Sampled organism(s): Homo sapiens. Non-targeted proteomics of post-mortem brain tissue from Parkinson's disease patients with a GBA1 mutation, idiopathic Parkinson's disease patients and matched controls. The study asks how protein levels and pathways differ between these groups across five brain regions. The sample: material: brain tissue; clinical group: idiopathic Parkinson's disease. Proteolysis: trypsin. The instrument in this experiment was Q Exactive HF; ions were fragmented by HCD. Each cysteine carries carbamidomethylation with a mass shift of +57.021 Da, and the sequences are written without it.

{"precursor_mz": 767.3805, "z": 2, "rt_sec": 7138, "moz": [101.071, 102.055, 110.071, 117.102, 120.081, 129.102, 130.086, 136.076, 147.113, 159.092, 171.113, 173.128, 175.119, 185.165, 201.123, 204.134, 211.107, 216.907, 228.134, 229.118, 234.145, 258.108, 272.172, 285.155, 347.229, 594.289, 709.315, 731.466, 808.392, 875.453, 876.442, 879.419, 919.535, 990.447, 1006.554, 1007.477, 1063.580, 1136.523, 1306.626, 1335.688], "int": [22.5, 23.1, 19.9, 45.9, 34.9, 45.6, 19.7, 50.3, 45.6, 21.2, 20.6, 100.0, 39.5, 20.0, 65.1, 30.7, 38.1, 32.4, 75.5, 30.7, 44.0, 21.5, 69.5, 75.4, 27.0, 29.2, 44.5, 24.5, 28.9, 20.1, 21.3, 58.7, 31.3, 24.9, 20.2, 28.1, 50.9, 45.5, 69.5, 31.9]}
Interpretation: VQGLEQAVDNFEGK - firm, 99%
Modified residues: none
Calculated monoisotopic mass: 1532.7471 Da
Error: -0.4 ppm
Explained intensity: 49%
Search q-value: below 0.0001
Protein: BAG family molecular chaperone regulator 3 (BAG3, O95817)
Observed mass: 1532.746 Da
Order not shown by the fragments: V1-Q2, A7-V8, N10-E12
Ions assigned:
101.071	imm. Q
102.055	imm. E
120.081	imm. F
129.102	y1-H2O
130.086	y1-NH3
147.113	y1
171.113	GL internal
204.134	y2
211.107	b2-NH3
228.134	b2
258.108	EQ internal
285.155	b3
594.289	y5
709.315	y6
879.419	y8
990.447	y9-NH3
1007.477	y9
1136.523	y10
1306.626	y12